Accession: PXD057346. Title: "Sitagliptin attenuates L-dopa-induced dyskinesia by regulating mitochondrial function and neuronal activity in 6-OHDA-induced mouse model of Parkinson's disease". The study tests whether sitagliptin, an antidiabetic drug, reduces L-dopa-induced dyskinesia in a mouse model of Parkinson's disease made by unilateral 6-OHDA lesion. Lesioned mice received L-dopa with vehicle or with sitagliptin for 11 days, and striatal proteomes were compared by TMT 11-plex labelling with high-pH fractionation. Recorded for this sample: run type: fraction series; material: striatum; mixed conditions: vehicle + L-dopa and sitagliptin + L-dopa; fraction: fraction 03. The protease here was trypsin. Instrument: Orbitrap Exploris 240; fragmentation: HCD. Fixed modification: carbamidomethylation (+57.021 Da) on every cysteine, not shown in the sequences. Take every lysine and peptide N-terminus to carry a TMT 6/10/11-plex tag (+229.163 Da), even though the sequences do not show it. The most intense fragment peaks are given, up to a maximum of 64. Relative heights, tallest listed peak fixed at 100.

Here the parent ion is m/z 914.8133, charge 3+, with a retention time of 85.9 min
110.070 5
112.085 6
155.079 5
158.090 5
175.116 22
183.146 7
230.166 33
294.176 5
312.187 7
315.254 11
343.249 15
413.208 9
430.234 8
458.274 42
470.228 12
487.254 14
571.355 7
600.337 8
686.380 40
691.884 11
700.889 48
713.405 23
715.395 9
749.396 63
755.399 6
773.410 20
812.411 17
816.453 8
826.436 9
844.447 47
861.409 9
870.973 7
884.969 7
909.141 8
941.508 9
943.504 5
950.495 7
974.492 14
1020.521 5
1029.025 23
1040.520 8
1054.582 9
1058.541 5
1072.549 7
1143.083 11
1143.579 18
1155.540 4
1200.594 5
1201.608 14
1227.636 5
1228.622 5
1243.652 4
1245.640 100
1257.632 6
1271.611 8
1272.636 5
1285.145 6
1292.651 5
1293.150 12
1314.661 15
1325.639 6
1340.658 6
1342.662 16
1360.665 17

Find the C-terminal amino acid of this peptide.
Arginine, i.e. R.

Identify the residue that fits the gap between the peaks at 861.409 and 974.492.
The two peaks differ by 113.083; this matches leucine or isoleucine (L/I), residue mass 113.084.

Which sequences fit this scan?
1) LDIDSAPITARN[Deamidated]TGIICTIGPASR 0.99

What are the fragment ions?
y(12) 1245.640, b(12)²⁺ 749.396, b(6) 844.447, b(2) 458.274, b(4) 686.380, cleaved tag 230.166, y(20)²⁺ 1029.025, y(1) 175.116, b(5) 773.410, y(22)²⁺ M+1 1143.579, y(13) 1360.665, y(13)-H2O 1342.662, b(1) 343.249, y(5) 487.254, y(9) 974.492, y(5)-NH3 470.228, y(22)²⁺ 1143.083, b(11)²⁺ 691.884, a(1) 315.254, b(6)-H2O 826.436, b(8) 1054.582, y(4)-NH3 413.208, y(8) 861.409, p-NH3³⁺ 909.141, a(6) 816.453, y(6) 600.337, y(4) 430.234, b(3) 571.355, b(15)²⁺ 884.969, int(PIT) 312.187, R-NH3 immonium 112.085, b(5)-H2O 755.399, y(23)²⁺ 1200.594, int(GP) 155.079, y(1)-NH3 158.090, y(12)-H2O 1227.636, int(PIT-H2O) 294.176, y(20)-NH3²⁺ 1020.521, y(12)-NH3 1228.622

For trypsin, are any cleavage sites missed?
1 (after R11).

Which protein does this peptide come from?
Pyruvate kinase PKM (Pkm, P52480), residues 33 to 56.